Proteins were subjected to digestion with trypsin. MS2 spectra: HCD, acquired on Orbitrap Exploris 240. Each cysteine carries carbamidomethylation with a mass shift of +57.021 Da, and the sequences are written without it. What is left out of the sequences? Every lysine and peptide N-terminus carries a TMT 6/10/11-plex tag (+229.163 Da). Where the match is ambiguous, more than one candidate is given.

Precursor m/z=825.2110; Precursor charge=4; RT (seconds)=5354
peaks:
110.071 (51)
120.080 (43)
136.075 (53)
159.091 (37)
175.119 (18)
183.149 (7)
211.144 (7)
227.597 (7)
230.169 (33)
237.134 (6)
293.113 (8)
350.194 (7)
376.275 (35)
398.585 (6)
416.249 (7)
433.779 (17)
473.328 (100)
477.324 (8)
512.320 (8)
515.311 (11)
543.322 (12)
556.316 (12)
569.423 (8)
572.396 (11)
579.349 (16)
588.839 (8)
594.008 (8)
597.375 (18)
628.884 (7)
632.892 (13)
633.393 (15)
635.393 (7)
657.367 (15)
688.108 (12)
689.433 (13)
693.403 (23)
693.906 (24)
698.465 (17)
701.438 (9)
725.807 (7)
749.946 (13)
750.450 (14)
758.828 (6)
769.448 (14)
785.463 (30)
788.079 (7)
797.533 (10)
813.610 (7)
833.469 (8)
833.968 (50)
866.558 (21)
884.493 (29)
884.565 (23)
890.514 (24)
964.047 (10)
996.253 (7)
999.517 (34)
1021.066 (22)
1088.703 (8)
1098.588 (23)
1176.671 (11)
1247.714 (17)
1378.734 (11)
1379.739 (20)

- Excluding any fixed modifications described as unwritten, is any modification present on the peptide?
  No, there is none to report.

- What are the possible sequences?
  AHIKDAVALCELFNWLEQEVPK (confidence 0.99)

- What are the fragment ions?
  y1 +K 376.275
y2 +P 473.328
y3 +V 572.396
y4 +E 701.438
b5 2+ 512.320
b7 2+ +AV 597.375
b7 3+ 398.585
b8 2+ +A 632.892
b9 2+ +L 689.433
b10 2+ +C 769.448
b11 2+ +E 833.968
b11 3+ 556.316
b12 2+ +L 890.514
b12 3+ 594.008
b13 2+ +F 964.047
b14 2+ +N 1021.066
immonium H 110.071
immonium F 120.080
immonium W 159.091
cleaved tag 230.169
b8 2+ iso1 633.393

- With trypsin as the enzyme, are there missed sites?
  Missed cleavages: 1; C-terminal to K4.